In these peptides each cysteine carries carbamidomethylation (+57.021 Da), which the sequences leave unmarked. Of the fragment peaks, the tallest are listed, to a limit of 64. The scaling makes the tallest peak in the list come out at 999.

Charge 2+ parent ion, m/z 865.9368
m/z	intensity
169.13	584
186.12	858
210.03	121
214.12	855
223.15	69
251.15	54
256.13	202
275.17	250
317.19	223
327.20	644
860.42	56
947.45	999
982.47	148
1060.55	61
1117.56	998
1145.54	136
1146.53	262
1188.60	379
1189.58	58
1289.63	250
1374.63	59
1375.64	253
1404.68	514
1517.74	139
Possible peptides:
1. NVLDTAGLSQQTADAAR 0.99
PTMs: none | Calculated mass: 1729.8595 Da | Precursor error: -0.3 ppm | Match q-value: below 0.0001 | Organism: Pseudomonas putida | Stretches of unproven order: N1-V2, Q10-D14, A15-R17
Marked peaks: 947.45 -> y9, 1117.56 -> y11, 186.12 -> a2, 214.12 -> b2, 327.20 -> b3, 1404.68 -> y14, 1188.60 -> y12, 1289.63 -> y13, 317.19 -> y3, 1517.74 -> y15, 1060.55 -> y10, 860.42 -> y8
Likely interfering peptide: TGPVTQYGDM[Oxidation]QFIGAK [z=2] - 256.13 -> b3, 275.17 -> y3, 982.47 -> y9, 1145.54 -> y10, 1374.63 -> y12

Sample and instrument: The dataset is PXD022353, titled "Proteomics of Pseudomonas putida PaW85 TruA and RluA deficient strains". The sample is from Pseudomonas putida KT2440. Conditions of this sample: strain: PaW85 (KT2440 isogenic); material: whole cells; genotype: truA deletion; medium: M9 glucose + casamino acids; time: mid-log phase. The digestion used trypsin. Instrument | LTQ Orbitrap XL.